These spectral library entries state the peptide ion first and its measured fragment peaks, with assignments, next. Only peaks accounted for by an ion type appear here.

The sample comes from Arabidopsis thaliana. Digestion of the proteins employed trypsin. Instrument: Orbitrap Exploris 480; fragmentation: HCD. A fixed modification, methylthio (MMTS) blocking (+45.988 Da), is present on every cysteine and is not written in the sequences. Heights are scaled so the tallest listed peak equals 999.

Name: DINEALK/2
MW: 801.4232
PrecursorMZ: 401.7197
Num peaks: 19
129.103 102 y1-H2O
130.087 60 y1-NH3
147.113 116 y1
201.124 999 a2
216.099 19 NE-CO internal
226.083 12 NE-H2O internal
229.119 52 b2
242.187 14 y2-H2O
244.094 169 NE internal
260.198 100 y2
297.120 11 NEA-H2O internal
315.131 214 NEA internal
331.235 92 y3
428.215 27 INEA internal
442.267 24 y4-H2O
460.278 54 y4
472.205 10 b4
557.294 74 y5-NH3
574.321 446 y5
Confidence: 99%